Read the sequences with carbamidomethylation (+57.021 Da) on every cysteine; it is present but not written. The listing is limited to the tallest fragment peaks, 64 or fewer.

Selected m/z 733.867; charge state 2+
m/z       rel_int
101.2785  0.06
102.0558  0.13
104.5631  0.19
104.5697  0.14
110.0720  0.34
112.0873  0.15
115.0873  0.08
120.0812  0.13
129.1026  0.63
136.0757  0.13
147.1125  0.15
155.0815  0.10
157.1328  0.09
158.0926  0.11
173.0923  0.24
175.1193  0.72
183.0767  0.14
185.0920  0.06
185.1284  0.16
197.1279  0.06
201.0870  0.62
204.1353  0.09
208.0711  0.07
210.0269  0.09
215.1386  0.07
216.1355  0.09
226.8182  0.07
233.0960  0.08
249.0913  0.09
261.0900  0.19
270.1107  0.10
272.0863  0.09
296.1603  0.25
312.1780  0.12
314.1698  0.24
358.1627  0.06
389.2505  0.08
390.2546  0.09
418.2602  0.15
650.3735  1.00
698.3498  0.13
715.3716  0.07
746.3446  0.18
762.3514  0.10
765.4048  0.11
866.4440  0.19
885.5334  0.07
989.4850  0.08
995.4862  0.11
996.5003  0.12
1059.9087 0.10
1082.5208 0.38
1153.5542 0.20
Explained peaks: 650.37 -> y6, 175.12 -> y1, 201.09 -> b2, 1082.52 -> y10, 110.07 -> imm. H, 296.16 -> b3-18, 173.09 -> a2, 314.17 -> b3, 1153.55 -> y11, 866.44 -> y8, 185.13 -> internal-AL, 112.09 -> imm. R-17, 183.08 -> b2-18, 102.06 -> a1, 312.18 -> y2, 765.40 -> y7, 158.09 -> y1-17, 995.49 -> y9, 157.13 -> internal-AL-28
Putative peptide: EALASETDPAAVHR
Confidence in the match: 99%
Elemental formula: C61H99N19O23; Monoisotopic mass: 1465.7161 Da; Share of listed intensity explained: 57%; Backbone bonds with an ion: 9 of 13; Protein match: PTS IIA-like nitrogen-regulatory protein PtsN (L490_4331, A0ABR4RLB2); Protein's organism: Bordetella bronchiseptica; Precursor neutral mass: 1465.719 Da; Residues the ladder does not order: E1-A2, P9-V12

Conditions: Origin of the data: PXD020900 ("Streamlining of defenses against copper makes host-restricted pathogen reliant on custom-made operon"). The sample comes from Bordetella bronchiseptica. The proteins underwent trypsin digestion. Mass spectrometer used: Q Exactive.